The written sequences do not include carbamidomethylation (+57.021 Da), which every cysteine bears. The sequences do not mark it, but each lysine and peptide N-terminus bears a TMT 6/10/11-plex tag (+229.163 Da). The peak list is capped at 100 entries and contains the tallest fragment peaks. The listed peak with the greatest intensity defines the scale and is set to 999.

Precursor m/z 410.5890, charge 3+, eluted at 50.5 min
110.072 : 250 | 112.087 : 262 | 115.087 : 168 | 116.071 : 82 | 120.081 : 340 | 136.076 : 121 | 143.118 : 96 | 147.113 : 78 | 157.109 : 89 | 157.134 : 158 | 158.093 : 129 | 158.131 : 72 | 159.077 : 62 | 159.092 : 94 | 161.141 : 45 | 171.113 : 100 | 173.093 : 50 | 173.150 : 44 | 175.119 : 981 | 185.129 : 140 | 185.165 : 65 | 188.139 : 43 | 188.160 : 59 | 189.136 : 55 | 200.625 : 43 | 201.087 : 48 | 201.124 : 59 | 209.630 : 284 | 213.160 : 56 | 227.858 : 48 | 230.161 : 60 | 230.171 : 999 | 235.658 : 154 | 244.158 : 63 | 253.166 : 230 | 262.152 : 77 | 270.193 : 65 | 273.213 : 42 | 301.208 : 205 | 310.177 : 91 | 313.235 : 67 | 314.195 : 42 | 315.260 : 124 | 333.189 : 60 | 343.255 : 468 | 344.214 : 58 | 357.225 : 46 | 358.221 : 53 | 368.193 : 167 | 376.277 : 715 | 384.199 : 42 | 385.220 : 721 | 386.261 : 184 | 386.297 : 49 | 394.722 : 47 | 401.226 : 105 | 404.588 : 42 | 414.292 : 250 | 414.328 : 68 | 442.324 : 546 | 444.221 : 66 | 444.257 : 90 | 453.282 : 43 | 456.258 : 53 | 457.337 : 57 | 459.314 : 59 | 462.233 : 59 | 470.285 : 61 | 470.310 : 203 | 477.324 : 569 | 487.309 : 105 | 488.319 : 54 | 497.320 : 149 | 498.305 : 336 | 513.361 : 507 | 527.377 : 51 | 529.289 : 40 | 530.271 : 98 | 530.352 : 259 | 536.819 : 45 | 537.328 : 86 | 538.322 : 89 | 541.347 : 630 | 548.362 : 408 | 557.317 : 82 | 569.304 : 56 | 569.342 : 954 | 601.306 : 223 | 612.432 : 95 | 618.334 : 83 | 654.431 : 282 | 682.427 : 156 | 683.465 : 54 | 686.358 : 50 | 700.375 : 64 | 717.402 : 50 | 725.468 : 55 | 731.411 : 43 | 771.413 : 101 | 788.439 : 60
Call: LVAVAESRR
Assignment confidence: 0.99
Modifications: only the fixed ones
Mass error: -0.2 ppm
Share of listed intensity explained: 35%
Backbone bonds with an ion: 7 of 8
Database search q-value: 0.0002
Peaks accounted for: 112.087 -> immonium R-NH3, 157.109 -> y1-H2O, 158.093 -> y1-NH3, 175.119 -> y1, 200.625 -> y3-H2O++, 209.630 -> y3++, 230.171 -> intact tag, 314.195 -> y2-NH3, 315.260 -> a1, 343.255 -> b1, 394.722 -> y7++, 401.226 -> y3-NH3, 404.588 -> precursor-H2O+++, 414.328 -> a2, 442.324 -> b2, 444.221 -> int. AESR, 444.257 -> y8++, 513.361 -> b3, 529.289 -> y4-H2O, 530.271 -> y4-NH3, 601.306 -> y5-NH3, 612.432 -> b4, 618.334 -> y5, 683.465 -> b5, 700.375 -> y6-NH3, 717.402 -> y6, 771.413 -> y7-NH3, 788.439 -> y7

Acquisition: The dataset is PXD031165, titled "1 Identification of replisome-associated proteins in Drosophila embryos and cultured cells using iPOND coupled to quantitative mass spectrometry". This sample is of Drosophila melanogaster origin. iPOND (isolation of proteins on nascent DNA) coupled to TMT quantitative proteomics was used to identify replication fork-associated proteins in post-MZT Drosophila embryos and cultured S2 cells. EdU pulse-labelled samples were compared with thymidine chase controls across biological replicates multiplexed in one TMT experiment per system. The sample: extract: iPOND streptavidin pull-down of EdU-labelled nascent chromatin; multiplexed conditions: EdU pulse and thymidine chase replicates. Enzymatic digestion was performed using trypsin. Fragmentation method: HCD.